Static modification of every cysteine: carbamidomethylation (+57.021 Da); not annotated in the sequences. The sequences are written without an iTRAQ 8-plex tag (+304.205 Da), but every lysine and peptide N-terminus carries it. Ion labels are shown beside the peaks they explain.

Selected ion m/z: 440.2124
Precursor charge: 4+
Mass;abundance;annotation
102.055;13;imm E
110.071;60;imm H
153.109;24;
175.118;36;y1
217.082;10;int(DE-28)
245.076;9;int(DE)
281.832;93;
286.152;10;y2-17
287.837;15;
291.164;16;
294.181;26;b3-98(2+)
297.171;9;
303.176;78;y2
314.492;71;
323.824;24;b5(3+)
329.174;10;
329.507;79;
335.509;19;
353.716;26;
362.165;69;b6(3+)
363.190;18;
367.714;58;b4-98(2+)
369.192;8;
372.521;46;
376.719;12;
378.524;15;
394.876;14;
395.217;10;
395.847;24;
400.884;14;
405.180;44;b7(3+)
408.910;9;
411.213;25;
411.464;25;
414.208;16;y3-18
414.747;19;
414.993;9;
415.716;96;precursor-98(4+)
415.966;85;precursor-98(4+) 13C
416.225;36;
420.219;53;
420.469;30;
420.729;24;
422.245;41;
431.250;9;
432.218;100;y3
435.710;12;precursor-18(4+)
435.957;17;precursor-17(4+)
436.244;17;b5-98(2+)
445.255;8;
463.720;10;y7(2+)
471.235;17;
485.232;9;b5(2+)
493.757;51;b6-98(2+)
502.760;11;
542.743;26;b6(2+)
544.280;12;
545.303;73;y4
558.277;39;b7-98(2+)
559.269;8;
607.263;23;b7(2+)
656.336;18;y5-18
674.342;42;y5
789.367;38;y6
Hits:
#1 RGS(+79.97)FHDEIEQR | 0.99
Modified residues: phosphorylation on S3 | Formula: C64[13C]7H113N23[15N]O26P | Theoretical neutral mass: 1756.8201 Da | Error: +0.2 ppm | Share of listed intensity explained: 56% | Bonds covered: 7 of 10 | Precursor neutral mass: 1756.820 Da | Residues the ladder does not order: R1-F4

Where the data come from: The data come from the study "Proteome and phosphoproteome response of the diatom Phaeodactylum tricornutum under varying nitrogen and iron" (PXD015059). Taxon: Phaeodactylum tricornutum. Sample conditions: material: cells. Digestion: trypsin. MS used: LTQ Orbitrap Velos.